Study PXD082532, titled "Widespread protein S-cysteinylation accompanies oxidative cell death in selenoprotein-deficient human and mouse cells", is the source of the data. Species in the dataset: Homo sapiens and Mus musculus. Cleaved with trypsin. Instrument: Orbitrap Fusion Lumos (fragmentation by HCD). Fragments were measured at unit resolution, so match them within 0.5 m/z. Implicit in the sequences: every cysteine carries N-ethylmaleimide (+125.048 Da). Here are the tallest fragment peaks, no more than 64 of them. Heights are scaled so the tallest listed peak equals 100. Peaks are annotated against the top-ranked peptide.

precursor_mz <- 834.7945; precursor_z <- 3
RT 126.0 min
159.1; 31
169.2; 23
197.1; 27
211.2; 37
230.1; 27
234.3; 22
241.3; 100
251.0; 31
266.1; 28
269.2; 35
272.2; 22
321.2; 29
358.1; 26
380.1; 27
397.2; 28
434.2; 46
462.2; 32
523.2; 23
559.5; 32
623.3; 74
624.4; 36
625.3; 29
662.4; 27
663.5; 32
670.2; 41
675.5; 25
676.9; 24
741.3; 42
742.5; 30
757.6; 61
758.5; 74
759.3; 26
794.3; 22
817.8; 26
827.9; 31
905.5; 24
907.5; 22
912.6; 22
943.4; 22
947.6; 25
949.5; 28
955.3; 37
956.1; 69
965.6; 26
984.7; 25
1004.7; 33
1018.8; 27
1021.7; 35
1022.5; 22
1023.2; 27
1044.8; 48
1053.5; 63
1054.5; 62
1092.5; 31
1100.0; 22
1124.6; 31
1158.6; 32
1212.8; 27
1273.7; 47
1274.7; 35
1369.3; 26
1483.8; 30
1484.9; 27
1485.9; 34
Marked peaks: 234.3 is y2 +SK | 434.2 is y4 +TV | 757.6 is y7 +PLL | 943.4 is y8 +W | 1158.6 is y10 +TN | 1273.7 is y11 +D | 1483.8 is y13 +PL | 1053.5 is y19^2+ | 269.2 is b2 +(ac)-LL | 397.2 is b3 +Q | 662.4 is b6 +PPA | 947.6 is y17-H2O^2+ | 241.3 is a2 | 159.1 is imm(W) | 1274.7 is y11 isotope | 1484.9 is y13 isotope
Match: (ac)-LLQPPAPIM(ox)PLDTNWPLLTVSK (prob. 0.85) or something unlisted (prob. 0.15)
Modifications: acetylation on the N-terminus and oxidation on M9
Precursor mass error: +0.5 ppm
Intensity explained: 29%
Residues the ladder does not order: L1-L2, P4-A6, P7-M9, P10-L11, T13-N14, P16-L18, T19-V20, S21-K22